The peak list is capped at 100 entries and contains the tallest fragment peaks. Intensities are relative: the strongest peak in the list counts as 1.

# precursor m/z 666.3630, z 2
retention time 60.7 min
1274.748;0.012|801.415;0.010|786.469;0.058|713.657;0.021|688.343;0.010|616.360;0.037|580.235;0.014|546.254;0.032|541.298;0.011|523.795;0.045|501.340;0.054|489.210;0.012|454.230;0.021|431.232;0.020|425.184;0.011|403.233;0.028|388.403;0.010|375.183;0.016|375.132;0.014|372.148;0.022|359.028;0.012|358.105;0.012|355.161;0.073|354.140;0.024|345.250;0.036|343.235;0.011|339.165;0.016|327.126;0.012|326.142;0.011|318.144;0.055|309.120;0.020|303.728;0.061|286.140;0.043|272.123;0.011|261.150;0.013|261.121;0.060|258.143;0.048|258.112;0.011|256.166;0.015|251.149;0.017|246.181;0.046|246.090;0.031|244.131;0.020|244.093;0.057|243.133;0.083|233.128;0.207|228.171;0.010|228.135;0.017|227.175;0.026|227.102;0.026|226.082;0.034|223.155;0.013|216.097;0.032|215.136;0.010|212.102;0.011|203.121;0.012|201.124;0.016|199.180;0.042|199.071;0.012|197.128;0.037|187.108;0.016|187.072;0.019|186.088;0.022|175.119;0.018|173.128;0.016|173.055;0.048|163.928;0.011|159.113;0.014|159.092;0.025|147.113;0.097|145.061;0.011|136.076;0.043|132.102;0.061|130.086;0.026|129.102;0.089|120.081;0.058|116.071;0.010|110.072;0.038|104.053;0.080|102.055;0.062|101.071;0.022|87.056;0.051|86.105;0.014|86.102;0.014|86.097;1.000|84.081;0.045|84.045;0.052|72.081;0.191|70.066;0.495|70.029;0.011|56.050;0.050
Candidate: DGLPYGIDGVVVK
ID confidence: 0.99
Other possibilities: none close
Chemical formula: C61H98N14O19 | Calculated monoisotopic mass: 1330.7133 Da | Mass error: -1.4 ppm | Cleavages seen: 8 of 12 | From protein: DNA ligase (ligA, A0ABM9MZ02) | Position in protein: 284-296 | Protein's organism: Fructobacillus tropaeoli
Explained peaks: L/I immonium 86.097; P immonium 70.066; internal-PY-CO 233.128; V immonium 72.081; y1 147.113; y1-H2O 129.102; internal-PY 261.121; y8 786.469; internal-PYG 318.144; y5 501.340; a3 258.143; b2 173.055; y2 246.181; K-NH3 immonium 84.081; y10++ 523.795; Y immonium 136.076; b3 286.140; y6 616.360; y3 345.250; b5 546.254; y1-NH3 130.086; internal-GVV 256.166; internal-DGV 272.123; a2 145.061; y2-H2O 228.171

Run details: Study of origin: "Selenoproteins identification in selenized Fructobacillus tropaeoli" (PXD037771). The sample originates from Fructobacillus tropaeoli. Conditions of this sample: strain: CRL 2034; material: cell-free extract; medium: MRSf; time: 24 h growth; extract: size-exclusion chromatography selenium peak fraction, trypsin digest. For digestion, trypsin was used. Tandem mass spectra were obtained on Q Exactive HF by means of HCD fragmentation.